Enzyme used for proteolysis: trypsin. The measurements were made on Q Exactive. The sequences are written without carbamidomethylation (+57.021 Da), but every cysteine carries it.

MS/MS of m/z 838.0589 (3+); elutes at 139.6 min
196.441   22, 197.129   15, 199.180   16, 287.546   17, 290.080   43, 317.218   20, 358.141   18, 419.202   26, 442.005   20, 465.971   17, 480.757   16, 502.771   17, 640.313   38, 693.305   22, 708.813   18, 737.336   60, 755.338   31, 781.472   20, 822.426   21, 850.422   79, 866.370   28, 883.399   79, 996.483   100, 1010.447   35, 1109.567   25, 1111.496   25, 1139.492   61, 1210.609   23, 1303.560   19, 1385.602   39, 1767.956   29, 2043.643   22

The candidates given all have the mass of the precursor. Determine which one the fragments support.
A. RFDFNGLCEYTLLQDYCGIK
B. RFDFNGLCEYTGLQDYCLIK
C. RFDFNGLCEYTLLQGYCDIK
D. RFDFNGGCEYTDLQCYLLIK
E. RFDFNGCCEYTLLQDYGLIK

Candidate A.

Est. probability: 99%
Annotated peaks:
CE internal 290.08
y3 317.22
b3 419.20
y5 640.31
b11-H2O²⁺ 693.31
b6 737.34
y6 755.34
a7 822.43
b7 850.42
y7-NH3 866.37
y7 883.40
y8 996.48
b8 1010.45
y9 1109.57
a9 1111.50
b9 1139.49
y10 1210.61
b11-H2O 1385.60